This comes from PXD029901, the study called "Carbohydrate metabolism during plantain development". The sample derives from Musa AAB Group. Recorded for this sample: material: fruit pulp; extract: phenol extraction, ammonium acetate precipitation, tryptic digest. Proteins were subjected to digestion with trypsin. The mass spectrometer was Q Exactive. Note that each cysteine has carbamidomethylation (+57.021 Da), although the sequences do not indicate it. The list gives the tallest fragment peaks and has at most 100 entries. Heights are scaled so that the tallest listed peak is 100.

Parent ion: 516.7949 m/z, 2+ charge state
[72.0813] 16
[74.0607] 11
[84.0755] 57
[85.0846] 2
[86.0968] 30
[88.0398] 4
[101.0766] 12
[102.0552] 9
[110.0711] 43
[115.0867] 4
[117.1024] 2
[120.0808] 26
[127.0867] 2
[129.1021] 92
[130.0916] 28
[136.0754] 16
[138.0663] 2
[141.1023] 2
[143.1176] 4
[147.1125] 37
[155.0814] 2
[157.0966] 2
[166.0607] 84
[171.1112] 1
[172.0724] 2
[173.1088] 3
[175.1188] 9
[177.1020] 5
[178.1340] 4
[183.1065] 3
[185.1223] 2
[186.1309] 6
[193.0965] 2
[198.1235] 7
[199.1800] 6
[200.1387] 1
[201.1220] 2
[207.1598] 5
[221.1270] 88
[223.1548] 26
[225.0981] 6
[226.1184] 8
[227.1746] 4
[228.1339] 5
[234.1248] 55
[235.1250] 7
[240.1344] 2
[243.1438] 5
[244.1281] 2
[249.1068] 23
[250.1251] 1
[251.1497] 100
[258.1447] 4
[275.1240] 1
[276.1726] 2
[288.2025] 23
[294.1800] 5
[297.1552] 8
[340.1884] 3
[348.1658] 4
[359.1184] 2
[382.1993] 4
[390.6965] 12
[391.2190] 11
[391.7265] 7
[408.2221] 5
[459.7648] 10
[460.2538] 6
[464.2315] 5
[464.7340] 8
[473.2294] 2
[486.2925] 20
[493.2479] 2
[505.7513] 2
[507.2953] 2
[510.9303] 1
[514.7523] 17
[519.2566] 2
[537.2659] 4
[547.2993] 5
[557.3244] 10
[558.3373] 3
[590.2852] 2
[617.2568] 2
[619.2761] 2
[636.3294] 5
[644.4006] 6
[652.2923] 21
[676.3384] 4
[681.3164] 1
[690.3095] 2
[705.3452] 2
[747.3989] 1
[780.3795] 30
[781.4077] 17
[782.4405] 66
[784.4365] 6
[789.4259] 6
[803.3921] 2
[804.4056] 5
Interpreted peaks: y1 at 147.1125, y4 at 486.2925, y5 at 557.3244, y7 at 782.4405, y7^2 at 391.7265, y8^2 at 460.2538, b2 at 251.1497, b5 at 547.2993, y1-H2O at 129.1021, y2-H2O at 258.1447, a2 at 223.1548, int. PQA at 297.1552, int. PLE at 340.1884, int. PQAPL at 507.2953, immonium L/I at 86.0968, immonium E at 102.0552, immonium H at 110.0711
Leading candidate: IHPQAPLEK (prob. 95%)
Chemical formula: C47H77N13O13 | Theoretical neutral mass: 1031.5764 Da | Error: -1.1 ppm | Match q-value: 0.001 | Residues whose order the peaks leave open: P3-Q4, P6-E8